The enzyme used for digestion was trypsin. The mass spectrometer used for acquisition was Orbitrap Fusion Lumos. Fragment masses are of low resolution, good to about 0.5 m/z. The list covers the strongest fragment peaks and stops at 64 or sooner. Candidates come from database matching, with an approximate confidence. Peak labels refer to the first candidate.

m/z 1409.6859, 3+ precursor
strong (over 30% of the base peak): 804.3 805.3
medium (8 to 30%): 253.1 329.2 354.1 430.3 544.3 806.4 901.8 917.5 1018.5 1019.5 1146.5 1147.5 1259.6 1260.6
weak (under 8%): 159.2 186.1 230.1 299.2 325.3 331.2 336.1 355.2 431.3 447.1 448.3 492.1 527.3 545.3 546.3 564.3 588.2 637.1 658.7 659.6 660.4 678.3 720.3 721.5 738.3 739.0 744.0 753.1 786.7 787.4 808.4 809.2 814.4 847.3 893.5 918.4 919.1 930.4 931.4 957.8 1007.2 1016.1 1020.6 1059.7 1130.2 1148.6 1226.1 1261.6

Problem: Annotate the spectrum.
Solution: 329.2 is y(3), 430.3 is y(4), 544.3 is y(5), 804.3 is y(7), 917.5 is y(8), 1018.5 is y(9), 1146.5 is y(10), 1259.6 is y(11), 253.1 is b(2), 354.1 is b(3), 564.3 is b(5), 720.3 is b(6), 1059.7 is b(9), 901.8 is b(15)++, 527.3 is y(5)-NH3, 336.1 is b(3)-H2O, 159.2 is imm(W), 355.2 is b(3) isotope, 431.3 is y(4) isotope, 805.3 is y(7) isotope, 918.4 is y(8) isotope, 1019.5 is y(9) isotope, 1147.5 is y(10) isotope, 1260.6 is y(11) isotope

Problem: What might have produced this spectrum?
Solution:
1. DHTPLRPLEEEWIGQLDNM(+15.99)SVYDNVIQTLPYNTGPR, high, 99%

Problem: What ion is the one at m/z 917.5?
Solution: That peak, m/z 917.5, is y(8): the last 8 residues (LPYNTGPR), charge 1+.